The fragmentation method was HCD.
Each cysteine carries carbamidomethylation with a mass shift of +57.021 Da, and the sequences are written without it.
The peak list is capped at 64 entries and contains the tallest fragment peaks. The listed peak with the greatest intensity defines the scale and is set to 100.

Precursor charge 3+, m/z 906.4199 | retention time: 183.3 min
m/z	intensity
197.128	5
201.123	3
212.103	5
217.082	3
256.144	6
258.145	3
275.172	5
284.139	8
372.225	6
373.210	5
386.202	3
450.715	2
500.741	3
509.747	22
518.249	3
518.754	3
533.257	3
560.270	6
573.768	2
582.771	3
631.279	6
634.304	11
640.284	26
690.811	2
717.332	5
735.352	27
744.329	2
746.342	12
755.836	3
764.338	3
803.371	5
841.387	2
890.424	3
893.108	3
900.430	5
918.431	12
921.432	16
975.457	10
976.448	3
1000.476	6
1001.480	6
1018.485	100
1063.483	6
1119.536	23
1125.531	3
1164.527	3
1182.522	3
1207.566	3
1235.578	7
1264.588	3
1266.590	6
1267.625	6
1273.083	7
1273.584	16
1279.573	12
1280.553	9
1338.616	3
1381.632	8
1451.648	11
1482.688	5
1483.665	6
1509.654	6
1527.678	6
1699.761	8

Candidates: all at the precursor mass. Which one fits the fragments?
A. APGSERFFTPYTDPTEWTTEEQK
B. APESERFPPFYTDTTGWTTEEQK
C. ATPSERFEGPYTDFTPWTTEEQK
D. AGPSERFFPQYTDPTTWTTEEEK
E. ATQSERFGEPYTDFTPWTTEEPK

Option C, ATPSERFEGPYTDFTPWTTEEQK. A count of matched b and y ions gives 5 for A, 5 for B, 18 for C, 1 for D and 6 for E.

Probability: 99%
Peak assignments: y8 = 1018.485 | y6 = 735.352 | y9 = 1119.536 | y8++ = 509.747 | y21++ M+1 = 1273.584 | y7 = 921.432 | b8 = 918.431 | b13 = 1451.648 | y5 = 634.304 | b9 = 975.457 | y11 = 1381.632 | b15 = 1699.761 | internal PW = 284.139 | b11 = 1235.578 | y21++ = 1273.083 | internal PW-CO = 256.144 | y9++ = 560.270 | y10 = 1266.590 | y8-H2O M+1 = 1001.480 | y8-H2O = 1000.476 | y2 = 275.172 | y12 = 1482.688 | y4 = 533.257 | y8-H2O++ = 500.741 | y2-NH3 = 258.145 | internal SE = 217.082 | y3-H2O = 386.202 | b15-H2O++ = 841.387 | b8-H2O++ = 450.715